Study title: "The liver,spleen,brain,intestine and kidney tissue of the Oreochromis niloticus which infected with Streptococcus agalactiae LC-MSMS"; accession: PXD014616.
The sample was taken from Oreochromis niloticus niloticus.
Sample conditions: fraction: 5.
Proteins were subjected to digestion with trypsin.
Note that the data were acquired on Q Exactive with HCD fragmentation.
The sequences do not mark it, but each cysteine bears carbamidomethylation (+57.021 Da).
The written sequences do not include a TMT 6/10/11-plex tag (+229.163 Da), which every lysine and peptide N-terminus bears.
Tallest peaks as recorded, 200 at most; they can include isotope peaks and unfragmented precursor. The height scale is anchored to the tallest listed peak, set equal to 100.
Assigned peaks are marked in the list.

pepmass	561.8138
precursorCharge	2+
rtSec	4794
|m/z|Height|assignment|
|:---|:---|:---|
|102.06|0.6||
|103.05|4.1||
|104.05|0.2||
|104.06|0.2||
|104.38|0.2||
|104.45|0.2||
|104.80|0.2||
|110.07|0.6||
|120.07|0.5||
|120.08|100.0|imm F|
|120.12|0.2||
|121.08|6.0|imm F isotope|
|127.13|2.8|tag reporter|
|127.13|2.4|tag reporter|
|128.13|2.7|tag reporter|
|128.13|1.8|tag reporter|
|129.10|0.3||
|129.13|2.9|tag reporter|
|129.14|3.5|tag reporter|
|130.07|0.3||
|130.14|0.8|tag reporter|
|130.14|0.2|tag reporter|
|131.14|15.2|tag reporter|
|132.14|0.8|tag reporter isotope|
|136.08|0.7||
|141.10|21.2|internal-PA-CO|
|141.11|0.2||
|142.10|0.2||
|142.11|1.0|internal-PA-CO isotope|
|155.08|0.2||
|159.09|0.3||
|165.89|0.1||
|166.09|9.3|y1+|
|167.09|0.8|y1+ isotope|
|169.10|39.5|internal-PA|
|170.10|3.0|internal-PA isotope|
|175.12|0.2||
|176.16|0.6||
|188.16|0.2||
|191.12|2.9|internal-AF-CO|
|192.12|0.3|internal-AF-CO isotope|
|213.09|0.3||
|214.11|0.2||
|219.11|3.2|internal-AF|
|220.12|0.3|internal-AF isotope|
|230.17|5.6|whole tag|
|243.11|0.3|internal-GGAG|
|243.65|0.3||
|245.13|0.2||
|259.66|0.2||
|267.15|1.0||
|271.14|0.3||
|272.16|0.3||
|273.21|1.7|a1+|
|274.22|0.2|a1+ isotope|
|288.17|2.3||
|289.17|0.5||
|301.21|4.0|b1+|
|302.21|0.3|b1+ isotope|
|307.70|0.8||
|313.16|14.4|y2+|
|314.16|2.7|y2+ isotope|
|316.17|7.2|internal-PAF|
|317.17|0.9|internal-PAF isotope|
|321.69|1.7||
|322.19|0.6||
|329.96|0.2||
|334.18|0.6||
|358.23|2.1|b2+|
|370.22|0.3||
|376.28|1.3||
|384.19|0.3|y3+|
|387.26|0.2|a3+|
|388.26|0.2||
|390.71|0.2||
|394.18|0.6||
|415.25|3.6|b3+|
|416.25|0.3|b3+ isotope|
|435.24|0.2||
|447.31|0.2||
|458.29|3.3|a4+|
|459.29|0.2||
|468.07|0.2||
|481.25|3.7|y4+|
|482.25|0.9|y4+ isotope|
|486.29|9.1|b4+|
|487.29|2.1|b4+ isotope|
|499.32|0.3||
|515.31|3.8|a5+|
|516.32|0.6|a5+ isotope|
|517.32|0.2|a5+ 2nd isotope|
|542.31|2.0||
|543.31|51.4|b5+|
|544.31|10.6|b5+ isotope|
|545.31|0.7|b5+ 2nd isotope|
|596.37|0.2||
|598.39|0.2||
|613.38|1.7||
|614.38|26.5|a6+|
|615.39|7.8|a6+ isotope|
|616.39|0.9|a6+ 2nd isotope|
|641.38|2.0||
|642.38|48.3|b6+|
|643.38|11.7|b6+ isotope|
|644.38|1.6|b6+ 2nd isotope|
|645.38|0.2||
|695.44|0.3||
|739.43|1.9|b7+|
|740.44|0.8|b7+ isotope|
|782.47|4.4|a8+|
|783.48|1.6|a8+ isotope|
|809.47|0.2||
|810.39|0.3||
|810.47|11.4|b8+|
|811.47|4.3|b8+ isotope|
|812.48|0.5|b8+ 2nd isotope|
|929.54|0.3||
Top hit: AGGAGVPAFF
Estimated confidence: near certain
Mods: only the fixed ones
Error: +5.2 ppm
Bonds covered: 9 of 9
Protein match: Succinyl-CoA:3-ketoacid-coenzyme A transferase (OXCT2, A0A669F8K0)
Residues: 176-185
Neutral mass: 1121.613 Da
Peptide ends: one end was not made by the enzyme